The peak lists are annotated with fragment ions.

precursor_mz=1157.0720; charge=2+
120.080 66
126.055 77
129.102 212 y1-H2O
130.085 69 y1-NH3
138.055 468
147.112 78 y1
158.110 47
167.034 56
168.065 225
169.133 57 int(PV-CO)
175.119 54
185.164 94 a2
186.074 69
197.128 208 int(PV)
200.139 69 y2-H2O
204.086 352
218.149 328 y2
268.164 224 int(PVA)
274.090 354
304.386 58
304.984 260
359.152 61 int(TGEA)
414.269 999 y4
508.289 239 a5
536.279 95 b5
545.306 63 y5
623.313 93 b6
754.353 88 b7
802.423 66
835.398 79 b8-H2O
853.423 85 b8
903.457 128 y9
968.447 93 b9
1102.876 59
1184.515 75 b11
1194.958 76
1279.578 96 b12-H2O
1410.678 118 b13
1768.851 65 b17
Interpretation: VIEGHSMVDESLITGEAMPVAK
Confidence: 0.99
Also possible: none in contention
Elemental formula: C99H165N25O34S2; Monoisotopic mass: 2312.1392 Da; Error: -4.2 ppm; Bonds covered: 11 of 21; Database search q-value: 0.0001; From protein: Copper-transporting ATPase 1 (Atp7a, Q64430); Protein positions: 853-874; Organism: Mus musculus; Precursor neutral mass: 2312.129 Da; Order not shown by the fragments: V1-H5, E10-S11, T14-A17, P19-V20

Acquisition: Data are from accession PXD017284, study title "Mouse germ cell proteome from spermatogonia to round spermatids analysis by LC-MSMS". The sample originates from Mus musculus. Conditions of this sample: material: male germ cells; fraction: fraction 2. Peptides were generated by digestion with trypsin. MS instrument: Q Exactive HF | fragmentation: HCD.